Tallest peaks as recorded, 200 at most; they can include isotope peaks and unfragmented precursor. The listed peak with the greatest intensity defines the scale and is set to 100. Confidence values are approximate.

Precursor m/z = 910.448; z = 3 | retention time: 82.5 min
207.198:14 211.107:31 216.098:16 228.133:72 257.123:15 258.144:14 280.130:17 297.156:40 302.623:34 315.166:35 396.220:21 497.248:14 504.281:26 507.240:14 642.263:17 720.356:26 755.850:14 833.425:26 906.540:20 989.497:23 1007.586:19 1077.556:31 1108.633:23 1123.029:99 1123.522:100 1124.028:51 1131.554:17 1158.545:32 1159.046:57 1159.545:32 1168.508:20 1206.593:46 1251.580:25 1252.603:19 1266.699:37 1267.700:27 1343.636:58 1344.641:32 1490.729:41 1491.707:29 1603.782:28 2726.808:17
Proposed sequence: VQSVAPENWDLFHEMLLTDELSR
Match confidence: 99%
Mods: none; Elemental formula: C121H185N31O39S; Monoisotopic mass: 2728.3167 Da; Backbone bonds with an ion: 12 of 22; Stretches of unproven order: V1-Q2, P6-D10, M15-L16, T18-D19, E20-R23
Peak labels: b2-NH3 211.107 | internal QS 216.098 | b2 228.133 | internal SVA 258.144 | b3-H2O 297.156 | b3 315.166 | b4-H2O 396.220 | y4 504.281 | y6 720.356 | y7 833.425 | y9 1077.556 | y18^2+ 1123.029 | y18^2+ isotope 1123.522 | y18^2+ 2nd isotope 1124.028 | y19^2+ 1158.545 | y19^2+ isotope 1159.046 | y19^2+ 2nd isotope 1159.545 | y10 1206.593 | y21^2+ 1251.580 | y11 1343.636 | y11 isotope 1344.641 | y12 1490.729 | y13 1603.782

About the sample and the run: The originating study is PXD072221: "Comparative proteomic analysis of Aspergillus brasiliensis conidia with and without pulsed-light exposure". This one is from Aspergillus brasiliensis CBS 101740. Recorded for this sample: strain: CBS 101740; material: conidia; treatment: untreated control; dose: 0 J/cm2. The peptides result from digestion with trypsin. MS used: Q Exactive HF.